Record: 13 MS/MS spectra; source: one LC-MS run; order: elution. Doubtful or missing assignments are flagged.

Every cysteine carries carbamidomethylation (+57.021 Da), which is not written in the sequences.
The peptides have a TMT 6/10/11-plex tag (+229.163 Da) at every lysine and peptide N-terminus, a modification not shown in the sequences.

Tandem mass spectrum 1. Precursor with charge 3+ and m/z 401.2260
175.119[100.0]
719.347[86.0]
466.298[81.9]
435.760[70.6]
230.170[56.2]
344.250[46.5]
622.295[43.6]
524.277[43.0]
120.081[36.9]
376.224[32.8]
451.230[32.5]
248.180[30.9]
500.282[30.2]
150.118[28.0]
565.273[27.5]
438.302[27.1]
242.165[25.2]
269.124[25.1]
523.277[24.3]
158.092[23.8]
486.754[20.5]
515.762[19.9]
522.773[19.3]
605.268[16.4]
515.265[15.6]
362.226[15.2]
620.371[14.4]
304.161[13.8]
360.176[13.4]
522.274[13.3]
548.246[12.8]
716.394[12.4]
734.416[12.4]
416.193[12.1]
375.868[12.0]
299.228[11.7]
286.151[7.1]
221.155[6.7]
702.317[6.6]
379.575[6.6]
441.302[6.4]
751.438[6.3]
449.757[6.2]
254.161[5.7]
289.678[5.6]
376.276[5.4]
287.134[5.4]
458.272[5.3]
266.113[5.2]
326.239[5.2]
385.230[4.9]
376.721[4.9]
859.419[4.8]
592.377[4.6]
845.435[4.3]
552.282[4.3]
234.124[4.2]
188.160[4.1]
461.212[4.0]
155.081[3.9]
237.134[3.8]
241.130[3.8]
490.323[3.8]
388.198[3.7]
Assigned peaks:
m/z 175.119: y1 +R
m/z 304.161: y2 +E
m/z 451.230: y3 +F
m/z 565.273: y4 +N
m/z 622.295: y5 +G
m/z 719.347: y6 +P
m/z 360.176: y6++
m/z 242.165: b2++ +PR
m/z 751.438: b5 +PGN
m/z 376.224: b5++
m/z 449.757: b6++ +F
m/z 158.092: y1-NH3
m/z 286.151: y2-H2O
m/z 287.134: y2-NH3
m/z 548.246: y4-NH3
m/z 605.268: y5-NH3
m/z 702.317: y6-NH3
m/z 466.298: b2-NH3
m/z 620.371: b4-NH3
m/z 734.416: b5-NH3
m/z 299.228: a1
m/z 155.081: int. PG
m/z 254.161: int. RP
m/z 269.124: int. PGN
m/z 416.193: int. PGNF
m/z 120.081: immonium F
m/z 230.170: tag ion
Interpretation: PRPGNFER
Conf.: 0.99
Close rivals: none

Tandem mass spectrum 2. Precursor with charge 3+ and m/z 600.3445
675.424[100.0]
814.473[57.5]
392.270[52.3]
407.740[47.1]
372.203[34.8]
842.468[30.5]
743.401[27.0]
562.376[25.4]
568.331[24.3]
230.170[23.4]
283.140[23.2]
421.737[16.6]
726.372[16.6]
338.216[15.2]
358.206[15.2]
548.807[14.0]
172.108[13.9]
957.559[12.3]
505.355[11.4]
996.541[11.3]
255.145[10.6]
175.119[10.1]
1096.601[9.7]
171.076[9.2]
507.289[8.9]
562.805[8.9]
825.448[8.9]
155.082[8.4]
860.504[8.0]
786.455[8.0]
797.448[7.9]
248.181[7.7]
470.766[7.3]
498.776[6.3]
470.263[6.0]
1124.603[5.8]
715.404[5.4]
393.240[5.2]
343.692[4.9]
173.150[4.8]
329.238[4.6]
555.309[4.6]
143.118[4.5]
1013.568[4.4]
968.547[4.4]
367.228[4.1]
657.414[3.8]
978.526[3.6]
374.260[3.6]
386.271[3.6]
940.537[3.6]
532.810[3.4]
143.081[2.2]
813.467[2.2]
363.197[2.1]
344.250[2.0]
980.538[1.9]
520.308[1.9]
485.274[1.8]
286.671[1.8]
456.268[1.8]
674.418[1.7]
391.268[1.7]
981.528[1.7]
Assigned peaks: none made
Interpretation: unassigned

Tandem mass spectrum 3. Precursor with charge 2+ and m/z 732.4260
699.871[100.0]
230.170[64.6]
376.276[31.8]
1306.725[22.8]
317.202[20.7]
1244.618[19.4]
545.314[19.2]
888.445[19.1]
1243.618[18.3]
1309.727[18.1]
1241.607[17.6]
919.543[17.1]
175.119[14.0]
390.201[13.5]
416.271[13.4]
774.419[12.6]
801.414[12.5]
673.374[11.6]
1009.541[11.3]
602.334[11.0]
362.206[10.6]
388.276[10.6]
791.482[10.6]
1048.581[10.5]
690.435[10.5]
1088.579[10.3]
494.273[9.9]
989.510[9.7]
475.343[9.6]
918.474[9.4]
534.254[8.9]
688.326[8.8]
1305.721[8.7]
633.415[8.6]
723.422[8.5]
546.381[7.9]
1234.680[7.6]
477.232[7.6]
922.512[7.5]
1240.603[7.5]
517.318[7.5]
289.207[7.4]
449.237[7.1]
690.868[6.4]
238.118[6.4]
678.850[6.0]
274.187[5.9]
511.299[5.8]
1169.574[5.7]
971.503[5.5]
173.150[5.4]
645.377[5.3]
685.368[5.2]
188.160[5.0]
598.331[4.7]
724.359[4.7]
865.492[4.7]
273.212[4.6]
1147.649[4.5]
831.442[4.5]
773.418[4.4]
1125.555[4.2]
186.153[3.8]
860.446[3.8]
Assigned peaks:
m/z 376.276: y1 +K
m/z 475.343: y2 +V
m/z 546.381: y3 +A
m/z 633.415: y4 +S
m/z 690.435: y5 +G
m/z 791.482: y6 +T
m/z 919.543: y8 +GA
m/z 1048.581: y9 +E
m/z 1147.649: y10 +V
m/z 317.202: b1 +S
m/z 416.271: b2 +V
m/z 545.314: b3 +E
m/z 602.334: b4 +G
m/z 673.374: b5 +A
m/z 774.419: b6 +T
m/z 831.442: b7 +G
m/z 918.474: b8 +S
m/z 989.510: b9 +A
m/z 1088.579: b10 +V
m/z 971.503: b9-H2O
m/z 289.207: a1
m/z 388.276: a2
m/z 517.318: a3
m/z 645.377: a5
m/z 723.422: p-H2O++
m/z 230.170: tag ion
Interpretation: SVEGATGSAVK
Conf.: 0.99
Close rivals: none

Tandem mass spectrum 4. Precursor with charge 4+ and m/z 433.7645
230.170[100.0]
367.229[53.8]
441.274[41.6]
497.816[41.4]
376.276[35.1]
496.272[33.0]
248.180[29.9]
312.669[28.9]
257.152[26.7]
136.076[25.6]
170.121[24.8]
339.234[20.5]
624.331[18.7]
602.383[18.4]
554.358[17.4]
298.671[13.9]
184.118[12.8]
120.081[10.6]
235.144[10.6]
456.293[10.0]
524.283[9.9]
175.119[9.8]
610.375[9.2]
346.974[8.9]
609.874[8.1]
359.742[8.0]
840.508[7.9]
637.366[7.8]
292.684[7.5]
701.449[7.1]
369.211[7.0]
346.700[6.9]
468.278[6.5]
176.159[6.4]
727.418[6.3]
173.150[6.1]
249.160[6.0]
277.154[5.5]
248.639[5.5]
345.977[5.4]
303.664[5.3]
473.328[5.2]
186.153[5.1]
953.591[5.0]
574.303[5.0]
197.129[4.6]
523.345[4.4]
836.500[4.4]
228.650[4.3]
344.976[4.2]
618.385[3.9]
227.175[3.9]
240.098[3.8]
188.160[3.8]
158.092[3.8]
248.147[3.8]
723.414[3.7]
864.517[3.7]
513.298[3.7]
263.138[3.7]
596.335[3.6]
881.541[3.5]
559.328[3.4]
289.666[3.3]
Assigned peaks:
m/z 376.276: y1 +K
m/z 359.742: y4++ +VSR
m/z 881.541: y5 +Y
m/z 441.274: y5++
m/z 497.816: y6++ +L
m/z 554.358: y7++ +L
m/z 618.385: y8++ +Q
m/z 367.229: b1 +H
m/z 184.118: b1++
m/z 496.272: b2 +E
m/z 248.639: b2++
m/z 624.331: b3 +Q
m/z 312.669: b3++
m/z 369.211: b4++ +L
m/z 602.383: y3-NH3
m/z 701.449: y4-NH3
m/z 864.517: y5-NH3
m/z 609.874: y8-NH3++
m/z 303.664: b3-H2O++
m/z 339.234: a1
m/z 468.278: a2
m/z 596.335: a3
m/z 227.175: int. LL
m/z 235.144: int. YV-CO
m/z 249.160: int. LY-CO
m/z 263.138: int. YV
m/z 277.154: int. LY
m/z 136.076: immonium Y
m/z 230.170: tag ion
m/z 610.375: y8-NH3++ M+1
Interpretation: HEQLLYVSRK as its M+1 isotope
Conf.: 0.99
Close rivals: none

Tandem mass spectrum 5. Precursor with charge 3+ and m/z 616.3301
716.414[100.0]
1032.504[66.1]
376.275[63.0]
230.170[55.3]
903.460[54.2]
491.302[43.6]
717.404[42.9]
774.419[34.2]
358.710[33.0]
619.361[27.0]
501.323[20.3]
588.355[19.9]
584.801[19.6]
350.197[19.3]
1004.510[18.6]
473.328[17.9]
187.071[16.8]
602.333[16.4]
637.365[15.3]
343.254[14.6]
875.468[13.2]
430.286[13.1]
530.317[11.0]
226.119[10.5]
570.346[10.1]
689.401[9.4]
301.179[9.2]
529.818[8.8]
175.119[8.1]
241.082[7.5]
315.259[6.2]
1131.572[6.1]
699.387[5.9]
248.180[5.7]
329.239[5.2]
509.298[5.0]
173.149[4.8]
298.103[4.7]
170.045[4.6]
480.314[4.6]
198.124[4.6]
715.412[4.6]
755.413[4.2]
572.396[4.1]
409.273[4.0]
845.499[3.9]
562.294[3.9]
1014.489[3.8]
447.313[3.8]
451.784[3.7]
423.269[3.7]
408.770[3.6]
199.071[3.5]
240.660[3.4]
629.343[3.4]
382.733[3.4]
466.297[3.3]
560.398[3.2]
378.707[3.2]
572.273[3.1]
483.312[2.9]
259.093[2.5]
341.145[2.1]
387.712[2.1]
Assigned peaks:
m/z 376.275: y1 +K
m/z 491.302: y2 +D
m/z 619.361: y3 +Q
m/z 716.414: y4 +P
m/z 358.710: y4++
m/z 343.254: b1 +L
m/z 430.286: b2 +S
m/z 501.323: b3 +A
m/z 588.355: b4 +S
m/z 717.404: b5 +E
m/z 774.419: b6 +G
m/z 903.460: b7 +E
m/z 1032.504: b8 +E
m/z 1131.572: b9 +V
m/z 602.333: y3-NH3
m/z 301.179: y3-H2O++
m/z 350.197: y4-NH3++
m/z 483.312: b3-H2O
m/z 570.346: b4-H2O
m/z 699.387: b5-H2O
m/z 1014.489: b8-H2O
m/z 315.259: a1
m/z 473.328: a3
m/z 689.401: a5
m/z 875.468: a7
m/z 1004.510: a8
m/z 187.071: int. EG
m/z 198.124: int. PQ-CO
m/z 226.119: int. PQ
m/z 241.082: int. EE-H2O
m/z 259.093: int. EE
m/z 341.145: int. PQD
m/z 230.170: tag ion
Interpretation: LSASEGEEVPQDK
Conf.: 0.99
Close rivals: none

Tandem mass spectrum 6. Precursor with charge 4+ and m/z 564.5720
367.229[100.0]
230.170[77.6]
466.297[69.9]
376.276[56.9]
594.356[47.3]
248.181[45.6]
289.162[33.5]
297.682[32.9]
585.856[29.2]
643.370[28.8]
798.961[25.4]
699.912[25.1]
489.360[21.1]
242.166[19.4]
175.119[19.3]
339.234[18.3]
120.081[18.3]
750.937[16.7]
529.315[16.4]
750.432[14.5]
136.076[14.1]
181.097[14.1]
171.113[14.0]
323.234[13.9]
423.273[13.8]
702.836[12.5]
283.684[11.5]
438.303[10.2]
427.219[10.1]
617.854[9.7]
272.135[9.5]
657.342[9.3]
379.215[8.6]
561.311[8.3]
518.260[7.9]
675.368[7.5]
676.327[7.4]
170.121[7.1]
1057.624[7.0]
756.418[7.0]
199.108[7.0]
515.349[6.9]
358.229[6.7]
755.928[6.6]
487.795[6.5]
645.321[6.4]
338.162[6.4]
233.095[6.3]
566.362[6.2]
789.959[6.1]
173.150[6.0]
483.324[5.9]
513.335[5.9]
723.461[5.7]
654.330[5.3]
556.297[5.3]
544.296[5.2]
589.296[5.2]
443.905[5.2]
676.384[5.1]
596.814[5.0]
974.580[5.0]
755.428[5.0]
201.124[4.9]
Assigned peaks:
m/z 376.276: y1 +K
m/z 323.234: y3++ +LR
m/z 423.273: y5++ +AE
m/z 974.580: y6 +E
m/z 487.795: y6++
m/z 561.311: y7++ +M[Oxidation]
m/z 617.854: y8++ +L
m/z 675.368: y9++ +D
m/z 367.229: b1 +H
m/z 466.297: b2 +V
m/z 594.356: b3 +Q
m/z 297.682: b3++
m/z 515.349: y2-NH3
m/z 1057.624: y7-CH4SO
m/z 529.315: y7-CH4SO++
m/z 585.856: y8-CH4SO++
m/z 643.370: y9-CH4SO++
m/z 339.234: a1
m/z 438.303: a2
m/z 566.362: a3
m/z 427.219: int. PTLD
m/z 230.170: tag ion
Interpretation: HVQPTLDLM[Oxidation]EAELRK as its M+1 isotope
Conf.: 0.99
Close rivals: none

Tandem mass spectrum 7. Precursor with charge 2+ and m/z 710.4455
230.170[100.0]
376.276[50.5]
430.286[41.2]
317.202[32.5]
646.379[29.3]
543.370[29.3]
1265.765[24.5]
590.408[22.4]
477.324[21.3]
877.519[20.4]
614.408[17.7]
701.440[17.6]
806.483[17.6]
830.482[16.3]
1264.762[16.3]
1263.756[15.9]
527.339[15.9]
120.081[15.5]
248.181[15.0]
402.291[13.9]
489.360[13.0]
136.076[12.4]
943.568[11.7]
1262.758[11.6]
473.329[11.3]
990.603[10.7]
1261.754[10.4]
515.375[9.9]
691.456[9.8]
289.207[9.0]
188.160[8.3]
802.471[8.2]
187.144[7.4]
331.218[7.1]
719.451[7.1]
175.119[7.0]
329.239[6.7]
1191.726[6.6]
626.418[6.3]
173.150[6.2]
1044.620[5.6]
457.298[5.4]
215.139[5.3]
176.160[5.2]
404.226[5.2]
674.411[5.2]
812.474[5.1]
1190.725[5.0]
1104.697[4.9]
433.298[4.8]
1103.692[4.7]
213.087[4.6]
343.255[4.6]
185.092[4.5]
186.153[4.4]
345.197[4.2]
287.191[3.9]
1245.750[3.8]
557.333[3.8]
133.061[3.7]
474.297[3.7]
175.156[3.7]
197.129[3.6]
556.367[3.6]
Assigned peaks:
m/z 376.276: y1 +K
m/z 477.324: y2 +T
m/z 590.408: y3 +L
m/z 719.451: y4 +E
m/z 806.483: y5 +S
m/z 877.519: y6 +A
m/z 990.603: y7 +L
m/z 1103.692: y8 +L
m/z 317.202: b1 +S
m/z 430.286: b2 +L
m/z 543.370: b3 +L
m/z 614.408: b4 +A
m/z 701.440: b5 +S
m/z 830.482: b6 +E
m/z 943.568: b7 +L
m/z 1044.620: b8 +T
m/z 812.474: b6-H2O
m/z 289.207: a1
m/z 402.291: a2
m/z 515.375: a3
m/z 187.144: int. LT-CO
m/z 197.129: int. LT-H2O
m/z 215.139: int. LT
m/z 230.170: tag ion
m/z 1104.697: y8 M+1
Interpretation: SLLASELTK
Conf.: 0.99
Close rivals: none

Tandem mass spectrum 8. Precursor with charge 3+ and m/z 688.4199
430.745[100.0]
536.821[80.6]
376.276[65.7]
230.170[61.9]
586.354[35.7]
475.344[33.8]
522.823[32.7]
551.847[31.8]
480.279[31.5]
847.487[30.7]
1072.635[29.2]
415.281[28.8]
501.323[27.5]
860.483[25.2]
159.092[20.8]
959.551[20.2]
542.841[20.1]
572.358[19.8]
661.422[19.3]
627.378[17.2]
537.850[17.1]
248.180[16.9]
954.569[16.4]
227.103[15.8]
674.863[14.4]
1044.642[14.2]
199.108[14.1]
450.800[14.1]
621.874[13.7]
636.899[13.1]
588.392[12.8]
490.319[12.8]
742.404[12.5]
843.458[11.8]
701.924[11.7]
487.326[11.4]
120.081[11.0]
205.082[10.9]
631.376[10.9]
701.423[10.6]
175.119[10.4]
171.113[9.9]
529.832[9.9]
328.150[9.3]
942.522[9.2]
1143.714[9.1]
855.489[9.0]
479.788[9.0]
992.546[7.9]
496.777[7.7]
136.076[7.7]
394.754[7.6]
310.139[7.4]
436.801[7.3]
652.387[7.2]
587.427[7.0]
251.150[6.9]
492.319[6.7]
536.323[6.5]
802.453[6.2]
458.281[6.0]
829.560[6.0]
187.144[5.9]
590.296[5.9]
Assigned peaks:
m/z 376.276: y1 +K
m/z 475.344: y2 +V
m/z 551.847: y7++
m/z 587.427: b1 +K
m/z 959.551: b4 +EQD
m/z 480.279: b4++
m/z 1072.635: b5 +I
m/z 536.821: b5++
m/z 542.841: y7-H2O++
m/z 942.522: b4-NH3
m/z 1044.642: a5
m/z 136.076: immonium Y
m/z 230.170: tag ion
Interpretation: KEQDIYTHLVK as its M+2 isotope
Conf.: 0.95
Close rivals: none

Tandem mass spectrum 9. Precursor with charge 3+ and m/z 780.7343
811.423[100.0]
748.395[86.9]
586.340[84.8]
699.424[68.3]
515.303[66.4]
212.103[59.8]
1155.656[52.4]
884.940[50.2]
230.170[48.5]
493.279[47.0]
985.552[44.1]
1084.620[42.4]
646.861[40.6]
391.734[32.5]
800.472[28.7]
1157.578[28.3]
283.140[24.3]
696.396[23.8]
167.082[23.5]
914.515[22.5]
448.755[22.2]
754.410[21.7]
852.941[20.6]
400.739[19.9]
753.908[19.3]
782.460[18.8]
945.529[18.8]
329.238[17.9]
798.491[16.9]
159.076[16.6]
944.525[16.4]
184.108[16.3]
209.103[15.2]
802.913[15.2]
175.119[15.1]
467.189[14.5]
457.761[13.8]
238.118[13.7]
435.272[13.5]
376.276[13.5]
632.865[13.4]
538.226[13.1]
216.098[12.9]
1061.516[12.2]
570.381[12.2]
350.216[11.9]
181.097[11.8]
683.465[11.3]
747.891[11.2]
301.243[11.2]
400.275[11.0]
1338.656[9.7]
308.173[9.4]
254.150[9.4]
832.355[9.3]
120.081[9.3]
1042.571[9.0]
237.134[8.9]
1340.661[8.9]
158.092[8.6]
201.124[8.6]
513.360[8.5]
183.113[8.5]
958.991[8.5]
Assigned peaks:
m/z 329.238: b1 +V
m/z 400.275: b2 +A
m/z 515.303: b3 +D
m/z 586.340: b4 +A
m/z 699.424: b5 +L
m/z 800.472: b6 +T
m/z 914.515: b7 +N
m/z 985.552: b8 +A
m/z 1084.620: b9 +V
m/z 1155.656: b10 +A
m/z 646.861: b11++ +H
m/z 696.396: b12++ +V
m/z 753.908: b13++ +D
m/z 811.423: b14++ +D
m/z 884.940: b15++ +M[Oxidation]
m/z 159.076: y2-H2O
m/z 782.460: b6-H2O
m/z 802.913: b14-NH3++
m/z 301.243: a1
m/z 183.113: int. LS-H2O
m/z 184.108: int. PN-CO
m/z 201.124: int. LS
m/z 209.103: int. AH
m/z 212.103: int. PN
m/z 216.098: int. TN
m/z 237.134: int. HV
m/z 283.140: int. PNA
m/z 308.173: int. VAH
m/z 467.189: int. HVDD
m/z 230.170: tag ion
m/z 754.410: b13++ M+1
Interpretation: VADALTNAVAHVDDM[Oxidation]PNALSA
Conf.: 0.90
Close rivals: none

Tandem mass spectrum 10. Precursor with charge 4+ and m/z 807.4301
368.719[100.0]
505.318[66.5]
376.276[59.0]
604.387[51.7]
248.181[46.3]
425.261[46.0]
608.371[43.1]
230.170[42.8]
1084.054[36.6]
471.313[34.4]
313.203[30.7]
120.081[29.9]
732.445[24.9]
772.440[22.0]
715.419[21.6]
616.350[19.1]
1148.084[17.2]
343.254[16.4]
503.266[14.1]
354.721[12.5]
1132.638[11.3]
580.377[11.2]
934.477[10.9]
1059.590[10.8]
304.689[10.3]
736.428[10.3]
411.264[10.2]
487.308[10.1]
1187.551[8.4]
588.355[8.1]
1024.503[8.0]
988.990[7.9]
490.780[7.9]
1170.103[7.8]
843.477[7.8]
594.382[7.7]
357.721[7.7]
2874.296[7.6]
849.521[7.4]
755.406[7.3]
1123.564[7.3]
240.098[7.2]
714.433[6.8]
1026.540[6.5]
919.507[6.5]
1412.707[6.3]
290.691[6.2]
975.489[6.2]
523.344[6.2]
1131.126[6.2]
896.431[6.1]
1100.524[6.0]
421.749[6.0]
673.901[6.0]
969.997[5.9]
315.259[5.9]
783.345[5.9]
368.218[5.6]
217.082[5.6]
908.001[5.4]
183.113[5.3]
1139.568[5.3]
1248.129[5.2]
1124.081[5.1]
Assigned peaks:
m/z 376.276: y1 +K
m/z 505.318: y2 +E
m/z 604.387: y3 +V
m/z 732.445: y4 +Q
m/z 1059.590: y7 +QAQ
m/z 343.254: b1 +L
m/z 471.313: b2 +Q
m/z 608.371: b3 +H
m/z 304.689: b3++
m/z 736.428: b4 +Q
m/z 368.719: b4++
m/z 849.521: b5 +L
m/z 425.261: b5++
m/z 490.780: b6++ +M
m/z 1412.707: b10
m/z 934.477: b14++
m/z 969.997: b15++ +A
m/z 1026.540: b16++ +L
m/z 1084.054: b17++ +D
m/z 1148.084: b18++ +Q
m/z 487.308: y2-H2O
m/z 714.433: y4-H2O
m/z 715.419: y4-NH3
m/z 357.721: y4-H2O++
m/z 843.477: y5-NH3
m/z 421.749: y5-H2O++
m/z 1139.568: b18-NH3++
m/z 315.259: a1
m/z 580.377: a3
m/z 230.170: tag ion
Interpretation: LQHQLMSTEDALRDALDQAQQVEK as its M+1 isotope
Conf.: 0.98
Close rivals: none

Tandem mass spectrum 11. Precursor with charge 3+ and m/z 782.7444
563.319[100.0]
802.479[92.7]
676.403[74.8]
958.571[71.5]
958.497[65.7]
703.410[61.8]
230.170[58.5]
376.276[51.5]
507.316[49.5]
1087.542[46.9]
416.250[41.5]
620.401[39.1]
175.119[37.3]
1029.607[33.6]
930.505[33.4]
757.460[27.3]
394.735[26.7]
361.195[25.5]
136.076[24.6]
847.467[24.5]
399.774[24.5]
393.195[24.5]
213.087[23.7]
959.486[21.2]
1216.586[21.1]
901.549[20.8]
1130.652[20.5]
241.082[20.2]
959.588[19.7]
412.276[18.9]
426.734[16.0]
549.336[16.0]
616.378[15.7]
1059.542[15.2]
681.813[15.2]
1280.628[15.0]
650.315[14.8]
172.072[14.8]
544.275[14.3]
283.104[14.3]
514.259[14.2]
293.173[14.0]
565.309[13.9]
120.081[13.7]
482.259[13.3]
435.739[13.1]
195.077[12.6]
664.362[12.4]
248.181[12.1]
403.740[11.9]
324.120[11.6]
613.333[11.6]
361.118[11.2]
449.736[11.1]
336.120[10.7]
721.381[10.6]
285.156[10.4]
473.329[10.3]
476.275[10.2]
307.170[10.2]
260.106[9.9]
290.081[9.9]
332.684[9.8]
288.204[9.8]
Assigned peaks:
m/z 175.119: y1 +R
m/z 288.204: y2 +I
m/z 616.378: y5 +TNL
m/z 703.410: y6 +S
m/z 802.479: y7 +V
m/z 901.549: y8 +V
m/z 958.571: y9 +G
m/z 1029.607: y10 +A
m/z 1130.652: y11 +T
m/z 416.250: b1 +W
m/z 563.319: b2 +F
m/z 676.403: b3 +L
m/z 847.467: b5 +NG
m/z 958.497: b6 +Q[Ammonia-loss]
m/z 1087.542: b7 +E
m/z 1216.586: b8 +E
m/z 930.505: a6
m/z 1059.542: a7
m/z 172.072: int. NG
m/z 213.087: int. Q[Ammonia-loss]E-CO
m/z 241.082: int. Q[Ammonia-loss]E
m/z 283.104: int. NGQ[Ammonia-loss]
m/z 285.156: int. LNG
m/z 120.081: immonium F
m/z 230.170: tag ion
Interpretation: WFLNGQ[Ammonia-loss]EETAGVVSTNLIR
Conf.: 0.70
Close rivals: none

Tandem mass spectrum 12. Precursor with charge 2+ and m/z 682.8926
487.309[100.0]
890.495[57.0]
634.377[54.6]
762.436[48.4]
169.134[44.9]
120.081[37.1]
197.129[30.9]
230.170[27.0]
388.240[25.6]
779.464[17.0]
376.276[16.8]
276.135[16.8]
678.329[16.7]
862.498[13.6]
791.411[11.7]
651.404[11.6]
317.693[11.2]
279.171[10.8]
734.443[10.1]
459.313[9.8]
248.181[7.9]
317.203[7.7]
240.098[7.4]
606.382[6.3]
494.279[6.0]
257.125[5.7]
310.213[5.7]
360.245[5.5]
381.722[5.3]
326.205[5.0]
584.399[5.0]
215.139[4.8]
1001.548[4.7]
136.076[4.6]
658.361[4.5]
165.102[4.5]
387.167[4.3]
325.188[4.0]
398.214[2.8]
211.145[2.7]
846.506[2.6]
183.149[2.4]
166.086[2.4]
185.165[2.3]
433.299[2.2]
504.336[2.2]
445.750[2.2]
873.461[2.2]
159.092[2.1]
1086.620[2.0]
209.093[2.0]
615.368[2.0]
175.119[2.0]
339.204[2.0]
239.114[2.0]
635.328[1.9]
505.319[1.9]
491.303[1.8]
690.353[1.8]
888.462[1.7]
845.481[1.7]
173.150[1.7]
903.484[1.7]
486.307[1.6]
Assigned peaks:
m/z 166.086: y1 +F
m/z 279.171: y2 +I
m/z 317.203: b1 +S
m/z 388.240: b2 +A
m/z 487.309: b3 +V
m/z 634.377: b4 +F
m/z 762.436: b5 +Q
m/z 890.495: b6 +Q
m/z 1086.620: b8 +PV
m/z 873.461: b6-NH3
m/z 360.245: a2
m/z 459.313: a3
m/z 606.382: a4
m/z 734.443: a5
m/z 862.498: a6
m/z 169.134: int. PV-CO
m/z 197.129: int. PV
m/z 257.125: int. QQ
m/z 276.135: int. FQ
m/z 310.213: int. PVI
m/z 325.188: int. QPV
m/z 120.081: immonium F
m/z 230.170: tag ion
Interpretation: SAVFQQPVIF
Conf.: 0.99
Close rivals: none

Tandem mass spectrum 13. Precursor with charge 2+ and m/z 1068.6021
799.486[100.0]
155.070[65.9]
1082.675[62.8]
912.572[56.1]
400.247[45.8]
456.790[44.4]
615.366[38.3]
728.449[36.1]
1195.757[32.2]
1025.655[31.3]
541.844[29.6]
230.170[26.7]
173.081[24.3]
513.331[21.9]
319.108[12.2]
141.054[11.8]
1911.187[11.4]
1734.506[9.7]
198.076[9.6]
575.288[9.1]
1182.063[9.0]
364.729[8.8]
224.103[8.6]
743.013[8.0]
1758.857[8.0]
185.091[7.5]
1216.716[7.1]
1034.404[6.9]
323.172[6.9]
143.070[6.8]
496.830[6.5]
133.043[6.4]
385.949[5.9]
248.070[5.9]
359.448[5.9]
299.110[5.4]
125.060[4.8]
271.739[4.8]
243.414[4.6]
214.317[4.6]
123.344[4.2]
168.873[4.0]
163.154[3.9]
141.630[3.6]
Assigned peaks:
m/z 615.366: b5
m/z 728.449: b6 +I
m/z 799.486: b7 +A
m/z 912.572: b8 +L
m/z 1025.655: b9 +L
m/z 1082.675: b10 +G
m/z 1195.757: b11 +L
m/z 248.070: int. CS
m/z 319.108: int. CSA
m/z 133.043: immonium C(cam)
m/z 230.170: tag ion
Interpretation: GALGSIALLGLVGTTVCSAF
Conf.: 0.90
Close rivals: none

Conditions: The sample was prepared from Homo sapiens. Sample details: material: lung tissue; clinical group: never-smoker lung adenocarcinoma without EGFR or ALK alteration; extract: tryptic peptides, high-pH reversed-phase fraction, global proteome; fraction: 10. Peptides were generated by digestion with trypsin. The measurements used Q Exactive as the mass spectrometer and HCD for fragmentation.